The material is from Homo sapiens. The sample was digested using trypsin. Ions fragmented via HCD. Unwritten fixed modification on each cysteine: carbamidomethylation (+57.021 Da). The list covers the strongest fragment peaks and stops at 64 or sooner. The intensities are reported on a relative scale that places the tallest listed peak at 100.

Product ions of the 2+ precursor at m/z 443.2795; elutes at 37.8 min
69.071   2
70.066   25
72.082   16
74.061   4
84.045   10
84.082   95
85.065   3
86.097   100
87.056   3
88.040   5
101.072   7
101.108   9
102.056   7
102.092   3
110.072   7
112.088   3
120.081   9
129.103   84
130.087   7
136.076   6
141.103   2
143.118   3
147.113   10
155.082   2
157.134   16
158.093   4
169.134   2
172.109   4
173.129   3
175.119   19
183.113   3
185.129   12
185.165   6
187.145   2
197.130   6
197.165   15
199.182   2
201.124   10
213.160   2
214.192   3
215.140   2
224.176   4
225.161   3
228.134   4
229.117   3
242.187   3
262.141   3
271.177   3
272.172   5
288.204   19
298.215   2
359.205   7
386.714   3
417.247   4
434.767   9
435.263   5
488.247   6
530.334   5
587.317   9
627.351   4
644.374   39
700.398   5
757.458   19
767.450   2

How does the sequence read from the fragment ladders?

The neutral mass of the precursor (m/z 443.2795, 2+) is 884.544 Da.

y-ion series, C-terminus onward, starting at 19.018 (water plus a proton):
y1 175.119: +156.101 = R
y2 288.204: +113.085 = L/I
y3 417.247: +129.043 = E
y4 530.334: +113.087 = L/I
y5 644.374: +114.040 = N
y6 757.458: +113.084 = L/I
Spacing between the final y ion and MH+: 128.09 = K

The peptide comes out as KINLELR, calculated mass 884.544 Da. These steps cannot tell L from I.

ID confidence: high, 99%
Peak annotations:
| m/z | ion |
|---|---|
| 84.045 | imm. E-H2O |
| 84.082 | imm. K-NH3 |
| 86.097 | imm. L/I |
| 87.056 | imm. N |
| 101.108 | a1 |
| 102.056 | imm. E |
| 112.088 | imm. R-NH3 |
| 158.093 | y1-NH3 |
| 175.119 | y1 |
| 214.192 | a2 |
| 224.176 | b2-H2O |
| 225.161 | b2-NH3 |
| 242.187 | b2 |
| 271.177 | y2-NH3 |
| 288.204 | y2 |
| 417.247 | y3 |
| 434.767 | precursor-NH3++ |
| 530.334 | y4 |
| 627.351 | y5-NH3 |
| 644.374 | y5 |
| 757.458 | y6 |